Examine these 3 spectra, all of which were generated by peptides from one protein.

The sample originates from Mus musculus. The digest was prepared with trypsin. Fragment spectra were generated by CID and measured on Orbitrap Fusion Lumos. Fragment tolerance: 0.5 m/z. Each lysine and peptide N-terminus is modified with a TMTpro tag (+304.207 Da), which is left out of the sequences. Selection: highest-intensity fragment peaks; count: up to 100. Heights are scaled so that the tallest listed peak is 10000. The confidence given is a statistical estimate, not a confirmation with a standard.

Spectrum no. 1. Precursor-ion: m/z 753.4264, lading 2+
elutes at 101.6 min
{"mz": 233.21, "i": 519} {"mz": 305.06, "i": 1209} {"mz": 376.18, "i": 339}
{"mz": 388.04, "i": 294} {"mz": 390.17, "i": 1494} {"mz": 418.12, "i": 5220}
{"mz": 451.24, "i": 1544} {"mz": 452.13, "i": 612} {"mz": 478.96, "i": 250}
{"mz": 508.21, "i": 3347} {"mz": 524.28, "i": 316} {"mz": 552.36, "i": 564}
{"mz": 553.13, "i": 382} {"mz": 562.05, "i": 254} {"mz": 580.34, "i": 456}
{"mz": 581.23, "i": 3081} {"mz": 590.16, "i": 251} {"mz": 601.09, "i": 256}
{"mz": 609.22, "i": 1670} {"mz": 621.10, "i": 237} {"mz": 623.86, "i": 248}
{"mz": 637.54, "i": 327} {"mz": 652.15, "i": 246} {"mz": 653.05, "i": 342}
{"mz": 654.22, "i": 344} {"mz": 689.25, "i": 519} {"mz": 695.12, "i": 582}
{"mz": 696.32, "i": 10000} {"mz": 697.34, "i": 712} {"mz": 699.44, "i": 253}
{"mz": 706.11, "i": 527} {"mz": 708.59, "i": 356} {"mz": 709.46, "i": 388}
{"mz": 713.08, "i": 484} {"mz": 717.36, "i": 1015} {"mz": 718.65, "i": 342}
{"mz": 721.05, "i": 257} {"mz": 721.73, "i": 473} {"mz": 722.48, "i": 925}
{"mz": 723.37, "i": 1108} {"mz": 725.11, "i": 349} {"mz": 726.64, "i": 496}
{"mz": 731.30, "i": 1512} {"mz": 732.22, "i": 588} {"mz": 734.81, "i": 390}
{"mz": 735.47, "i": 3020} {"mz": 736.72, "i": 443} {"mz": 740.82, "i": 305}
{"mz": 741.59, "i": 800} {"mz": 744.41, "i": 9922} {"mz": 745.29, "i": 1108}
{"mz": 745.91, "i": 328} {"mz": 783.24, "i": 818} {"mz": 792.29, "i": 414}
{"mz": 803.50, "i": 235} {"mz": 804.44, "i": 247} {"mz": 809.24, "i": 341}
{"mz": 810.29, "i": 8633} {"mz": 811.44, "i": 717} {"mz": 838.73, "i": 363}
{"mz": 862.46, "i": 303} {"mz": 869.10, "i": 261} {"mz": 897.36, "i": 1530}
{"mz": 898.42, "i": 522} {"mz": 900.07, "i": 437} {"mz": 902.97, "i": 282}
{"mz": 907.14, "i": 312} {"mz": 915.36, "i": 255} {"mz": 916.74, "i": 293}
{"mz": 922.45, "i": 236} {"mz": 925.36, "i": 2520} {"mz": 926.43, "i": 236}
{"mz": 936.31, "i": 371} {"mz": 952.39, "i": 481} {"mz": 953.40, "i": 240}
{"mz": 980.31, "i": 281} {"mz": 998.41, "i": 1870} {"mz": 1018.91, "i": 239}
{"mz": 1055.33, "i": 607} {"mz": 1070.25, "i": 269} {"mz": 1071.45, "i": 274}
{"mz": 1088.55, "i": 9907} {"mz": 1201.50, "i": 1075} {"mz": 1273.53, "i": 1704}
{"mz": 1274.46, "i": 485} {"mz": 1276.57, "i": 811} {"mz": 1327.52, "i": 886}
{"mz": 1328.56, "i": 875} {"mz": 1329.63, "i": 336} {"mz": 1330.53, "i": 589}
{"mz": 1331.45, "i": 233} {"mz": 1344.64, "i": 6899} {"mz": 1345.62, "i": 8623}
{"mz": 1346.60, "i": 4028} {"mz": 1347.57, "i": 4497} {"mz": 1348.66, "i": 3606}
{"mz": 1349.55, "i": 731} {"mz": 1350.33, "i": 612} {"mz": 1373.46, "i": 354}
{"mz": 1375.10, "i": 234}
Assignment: IYDSNTGK
Confidence in the match: 99%
Peak assignments: y1+ (451.24) | y2+ (508.21) | y3+ (609.22) | y4+ (723.37) | y5+ (810.29) | y6+ (925.36) | y7+ (1088.55) | b1+ (418.12) | b2+ (581.23) | b3+ (696.32) | b4+ (783.24) | b5+ (897.36) | b6+ (998.41) | b7+ (1055.33) | y5-H2O+ (792.29) | y7-NH3+ (1071.45) | b6-H2O+ (980.31) | a1+ (390.17) | p-H2O++ (744.41) | y1+ M+1 (452.13) | b3+ M+1 (697.34) | y5+ M+1 (811.44) | b5+ M+1 (898.42) | y6+ M+1 (926.43)

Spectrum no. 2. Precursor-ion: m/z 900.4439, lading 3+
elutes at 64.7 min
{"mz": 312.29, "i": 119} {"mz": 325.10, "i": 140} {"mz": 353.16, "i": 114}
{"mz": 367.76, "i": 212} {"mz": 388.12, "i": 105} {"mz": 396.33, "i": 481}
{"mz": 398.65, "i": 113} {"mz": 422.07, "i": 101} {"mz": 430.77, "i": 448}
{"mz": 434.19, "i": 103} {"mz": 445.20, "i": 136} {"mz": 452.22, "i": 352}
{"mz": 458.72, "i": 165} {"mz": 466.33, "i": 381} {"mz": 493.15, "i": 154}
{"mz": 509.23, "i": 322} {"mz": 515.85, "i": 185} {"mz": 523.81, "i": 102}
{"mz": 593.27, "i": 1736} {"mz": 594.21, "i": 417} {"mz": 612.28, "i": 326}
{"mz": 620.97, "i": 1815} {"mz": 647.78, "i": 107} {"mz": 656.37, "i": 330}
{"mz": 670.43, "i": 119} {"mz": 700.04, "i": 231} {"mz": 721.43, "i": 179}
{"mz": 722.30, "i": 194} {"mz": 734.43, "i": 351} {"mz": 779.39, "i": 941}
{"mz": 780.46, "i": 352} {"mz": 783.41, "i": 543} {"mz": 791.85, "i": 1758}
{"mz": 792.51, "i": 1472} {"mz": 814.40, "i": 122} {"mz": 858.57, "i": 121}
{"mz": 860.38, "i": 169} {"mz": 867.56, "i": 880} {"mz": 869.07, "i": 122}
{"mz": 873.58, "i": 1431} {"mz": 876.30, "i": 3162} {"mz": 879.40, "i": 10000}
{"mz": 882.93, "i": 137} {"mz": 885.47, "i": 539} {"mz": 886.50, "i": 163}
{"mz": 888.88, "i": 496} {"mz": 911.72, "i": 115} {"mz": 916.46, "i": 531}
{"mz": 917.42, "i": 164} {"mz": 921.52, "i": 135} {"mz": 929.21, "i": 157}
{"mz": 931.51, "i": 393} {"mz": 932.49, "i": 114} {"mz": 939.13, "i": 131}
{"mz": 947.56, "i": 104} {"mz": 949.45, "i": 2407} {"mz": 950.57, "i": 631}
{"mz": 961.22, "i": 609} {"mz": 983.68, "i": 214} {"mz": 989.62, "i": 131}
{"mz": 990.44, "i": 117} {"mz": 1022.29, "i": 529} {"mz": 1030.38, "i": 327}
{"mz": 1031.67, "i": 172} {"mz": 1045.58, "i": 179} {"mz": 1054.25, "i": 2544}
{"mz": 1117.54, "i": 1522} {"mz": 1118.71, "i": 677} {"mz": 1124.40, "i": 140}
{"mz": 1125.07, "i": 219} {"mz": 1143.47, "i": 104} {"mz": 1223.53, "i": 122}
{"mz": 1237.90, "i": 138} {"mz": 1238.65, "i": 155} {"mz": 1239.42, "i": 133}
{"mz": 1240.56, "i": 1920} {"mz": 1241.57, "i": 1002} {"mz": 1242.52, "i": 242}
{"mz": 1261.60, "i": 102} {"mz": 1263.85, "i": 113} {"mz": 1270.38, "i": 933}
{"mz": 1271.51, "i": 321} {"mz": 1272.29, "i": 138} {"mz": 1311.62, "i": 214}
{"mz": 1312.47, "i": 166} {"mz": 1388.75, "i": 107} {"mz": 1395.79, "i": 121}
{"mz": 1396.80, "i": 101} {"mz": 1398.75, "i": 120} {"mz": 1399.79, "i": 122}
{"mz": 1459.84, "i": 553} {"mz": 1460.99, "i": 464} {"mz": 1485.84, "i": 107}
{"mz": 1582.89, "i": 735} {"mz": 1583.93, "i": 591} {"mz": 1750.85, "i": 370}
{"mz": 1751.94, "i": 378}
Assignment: M[Oxidation]GPQGSAPAPSSAPLNHGEPSSFR
Confidence in the match: 99%
Peak assignments: y5+ (593.27) | y7+ (779.39) | y8+ (916.46) | y9+ (1030.38) | y11+ (1240.56) | y11++ (620.97) | y12+ (1311.62) | y13++ (700.04) | y15+ (1582.89) | y15++ (791.85) | y17+ (1750.85) | y17++ (876.30) | y20++ (983.68) | b1+ (452.22) | b2+ (509.23) | b4+ (734.43) | b7+ (949.45) | b9+ (1117.54) | b13+ (1459.84) | b17++ (961.22) | b19++ (1054.25) | b7-H2O+ (931.51) | y5+ M+1 (594.21) | y7+ M+1 (780.46) | y8+ M+1 (917.42) | b7-H2O+ M+1 (932.49) | b7+ M+1 (950.57) | b9+ M+1 (1118.71) | y11+ M+1 (1241.57) | y12+ M+1 (1312.47) | b13+ M+1 (1460.99) | y15+ M+1 (1583.93) | y17+ M+1 (1751.94)

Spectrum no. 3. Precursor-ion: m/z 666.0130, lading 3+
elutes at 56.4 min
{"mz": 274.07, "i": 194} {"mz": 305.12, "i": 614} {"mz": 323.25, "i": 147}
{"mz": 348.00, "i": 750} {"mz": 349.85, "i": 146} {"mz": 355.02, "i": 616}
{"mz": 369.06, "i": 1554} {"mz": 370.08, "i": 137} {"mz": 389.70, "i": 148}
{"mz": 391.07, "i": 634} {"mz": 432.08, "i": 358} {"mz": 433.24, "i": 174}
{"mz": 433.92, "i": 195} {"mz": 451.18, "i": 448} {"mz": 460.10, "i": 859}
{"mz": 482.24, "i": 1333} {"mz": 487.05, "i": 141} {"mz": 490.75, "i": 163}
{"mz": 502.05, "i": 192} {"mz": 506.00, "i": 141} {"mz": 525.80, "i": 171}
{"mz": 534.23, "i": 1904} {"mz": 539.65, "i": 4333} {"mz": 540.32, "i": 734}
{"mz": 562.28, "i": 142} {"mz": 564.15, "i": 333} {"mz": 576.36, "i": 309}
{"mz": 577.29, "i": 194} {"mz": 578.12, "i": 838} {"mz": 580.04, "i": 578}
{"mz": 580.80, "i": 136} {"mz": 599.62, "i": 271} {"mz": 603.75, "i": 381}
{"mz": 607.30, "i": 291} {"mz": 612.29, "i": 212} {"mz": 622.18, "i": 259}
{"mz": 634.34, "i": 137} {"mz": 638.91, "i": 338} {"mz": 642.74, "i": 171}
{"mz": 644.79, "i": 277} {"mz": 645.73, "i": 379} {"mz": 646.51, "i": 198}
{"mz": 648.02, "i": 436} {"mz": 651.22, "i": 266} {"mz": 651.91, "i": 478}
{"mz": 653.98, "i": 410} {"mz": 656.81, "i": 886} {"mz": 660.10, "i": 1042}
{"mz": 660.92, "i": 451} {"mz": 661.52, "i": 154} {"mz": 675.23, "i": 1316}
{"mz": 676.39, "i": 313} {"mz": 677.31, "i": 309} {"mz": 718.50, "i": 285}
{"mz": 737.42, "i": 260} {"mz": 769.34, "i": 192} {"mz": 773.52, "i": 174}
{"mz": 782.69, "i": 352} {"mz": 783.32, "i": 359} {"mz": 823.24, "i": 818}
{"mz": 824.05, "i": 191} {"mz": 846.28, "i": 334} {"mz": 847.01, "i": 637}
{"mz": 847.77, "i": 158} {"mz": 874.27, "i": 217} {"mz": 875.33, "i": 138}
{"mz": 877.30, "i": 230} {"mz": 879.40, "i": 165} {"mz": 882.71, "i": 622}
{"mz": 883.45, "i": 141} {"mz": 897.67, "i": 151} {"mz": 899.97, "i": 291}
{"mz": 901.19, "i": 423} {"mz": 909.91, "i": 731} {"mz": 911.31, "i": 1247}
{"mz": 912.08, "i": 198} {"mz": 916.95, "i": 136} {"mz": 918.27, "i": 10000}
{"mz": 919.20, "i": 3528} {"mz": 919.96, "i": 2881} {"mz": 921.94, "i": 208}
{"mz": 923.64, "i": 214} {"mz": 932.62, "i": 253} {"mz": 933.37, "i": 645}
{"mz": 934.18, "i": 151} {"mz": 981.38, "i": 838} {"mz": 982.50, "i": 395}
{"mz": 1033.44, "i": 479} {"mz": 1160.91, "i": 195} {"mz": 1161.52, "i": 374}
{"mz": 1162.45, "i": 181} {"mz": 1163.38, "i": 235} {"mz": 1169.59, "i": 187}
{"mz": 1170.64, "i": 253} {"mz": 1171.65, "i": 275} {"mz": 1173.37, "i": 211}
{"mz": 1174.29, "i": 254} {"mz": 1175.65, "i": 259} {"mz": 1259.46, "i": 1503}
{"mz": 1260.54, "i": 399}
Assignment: KPEDQDNEQER
Confidence in the match: 99%
Peak assignments: y3+ (432.08) | y5+ (675.23) | y7+ (918.27) | y7++ (460.10) | y8+ (1033.44) | y10+ (1259.46) | b1+ (737.42) | b1++ (369.06) | b3++ (482.24) | b4++ (539.65) | b5++ (603.75) | b7++ (718.50) | b9++ (847.01) | b10++ (911.31) | p-H2O+++ (660.10) | y5+ M+1 (676.39) | y7+ M+1 (919.20) | y10+ M+1 (1260.54)

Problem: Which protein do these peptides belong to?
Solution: RNA polymerase II subunit A C-terminal domain phosphatase (Ctdp1, Q7TSG2).

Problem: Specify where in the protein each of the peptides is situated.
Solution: IYDSNTGK (763-770), MGPQGSAPAPSSAPLNHGEPSSFR (774-797), KPEDQDNEQER (869-879).

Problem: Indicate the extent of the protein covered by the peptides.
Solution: Covered residues: 43/960 (4%).